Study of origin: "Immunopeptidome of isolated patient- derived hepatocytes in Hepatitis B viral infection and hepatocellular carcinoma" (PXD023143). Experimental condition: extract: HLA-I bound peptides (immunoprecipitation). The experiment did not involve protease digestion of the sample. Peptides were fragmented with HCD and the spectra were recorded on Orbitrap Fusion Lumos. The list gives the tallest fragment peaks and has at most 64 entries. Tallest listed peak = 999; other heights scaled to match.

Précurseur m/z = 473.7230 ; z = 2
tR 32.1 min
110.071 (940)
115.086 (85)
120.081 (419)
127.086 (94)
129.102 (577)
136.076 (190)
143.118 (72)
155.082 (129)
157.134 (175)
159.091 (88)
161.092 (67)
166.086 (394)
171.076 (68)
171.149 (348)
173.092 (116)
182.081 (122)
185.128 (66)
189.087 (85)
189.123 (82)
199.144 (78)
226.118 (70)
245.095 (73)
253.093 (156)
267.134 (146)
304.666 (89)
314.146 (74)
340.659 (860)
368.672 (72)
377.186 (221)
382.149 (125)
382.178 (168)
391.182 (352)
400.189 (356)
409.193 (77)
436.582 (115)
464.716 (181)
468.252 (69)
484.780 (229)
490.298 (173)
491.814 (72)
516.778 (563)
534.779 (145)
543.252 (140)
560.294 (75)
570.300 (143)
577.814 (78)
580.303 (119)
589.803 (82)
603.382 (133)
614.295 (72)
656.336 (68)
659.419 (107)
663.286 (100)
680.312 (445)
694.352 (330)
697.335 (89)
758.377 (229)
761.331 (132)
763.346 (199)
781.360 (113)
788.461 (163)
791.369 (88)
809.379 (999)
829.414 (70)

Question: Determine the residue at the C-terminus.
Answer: The residue is phenylalanine (F).

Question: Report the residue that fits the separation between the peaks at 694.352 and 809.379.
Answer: Spacing 115.027 -> aspartate (D), residue mass 115.027.

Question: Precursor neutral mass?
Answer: With 1.00728 as the proton mass, (m/z − 1.00728) × 2 = 945.431 Da.

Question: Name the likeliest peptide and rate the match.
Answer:
  HDRVGDTF	99%

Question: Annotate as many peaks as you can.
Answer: [(110.071, "immonium H"), (120.081, "immonium F"), (166.086, "y1"), (253.093, "b2"), (267.134, "y2"), (340.659, "b6 2+"), (382.178, "b7-H2O 2+"), (391.182, "b7 2+"), (409.193, "b3"), (464.716, "precursor-H2O 2+"), (663.286, "b6-NH3"), (680.312, "b6"), (694.352, "y6"), (763.346, "b7-H2O"), (781.360, "b7"), (791.369, "y7-H2O"), (809.379, "y7")]

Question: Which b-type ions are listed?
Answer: b2, b3, b6 and b7.